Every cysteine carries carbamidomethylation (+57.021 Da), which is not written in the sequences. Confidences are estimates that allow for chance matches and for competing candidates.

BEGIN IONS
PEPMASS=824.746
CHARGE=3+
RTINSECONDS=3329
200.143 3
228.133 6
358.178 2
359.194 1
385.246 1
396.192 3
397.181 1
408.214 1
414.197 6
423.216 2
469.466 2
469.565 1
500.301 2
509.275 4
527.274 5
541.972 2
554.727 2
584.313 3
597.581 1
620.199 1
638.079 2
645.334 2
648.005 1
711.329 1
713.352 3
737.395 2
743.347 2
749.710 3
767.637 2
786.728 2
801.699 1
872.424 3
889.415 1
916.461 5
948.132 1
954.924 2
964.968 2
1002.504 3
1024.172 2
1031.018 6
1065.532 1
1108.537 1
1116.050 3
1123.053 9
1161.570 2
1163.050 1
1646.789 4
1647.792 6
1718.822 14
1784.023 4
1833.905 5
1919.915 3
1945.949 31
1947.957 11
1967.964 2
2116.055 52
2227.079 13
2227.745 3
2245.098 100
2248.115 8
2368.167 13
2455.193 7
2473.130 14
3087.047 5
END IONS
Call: NIEGINLANLMESAIENRPDMK 90%
Modified residues: none
Chemical formula: C103H174N30O36S2
Monoisotopic mass: 2471.2148 Da
Explained intensity: 65%
Backbone bonds with an ion: 10 of 21
From protein: Outer membrane efflux protein (Fjoh_4293, A5FBX4)
Protein positions: 224-245
Species: Flavobacterium johnsoniae
Fragment annotation: {"a2": 200.143, "b2": 228.133, "b4-H2O": 396.192, "b4": 414.197, "b5-H2O": 509.275, "b5": 527.274, "b7-NH3": 737.395, "y6-NH3": 743.347, "y21³⁺": 786.728, "y7": 889.415, "y16²⁺": 916.461, "y17-NH3²⁺": 964.968, "y8": 1002.504, "y20²⁺": 1123.053, "y14": 1647.792, "y15": 1718.822, "y17": 1945.949, "y19": 2116.055, "y20-H2O": 2227.079, "y20": 2245.098}

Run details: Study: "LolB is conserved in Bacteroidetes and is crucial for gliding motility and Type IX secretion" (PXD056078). Taxon: Flavobacterium johnsoniae. The proteins were cleaved with trypsin. Instrument: timsTOF Pro.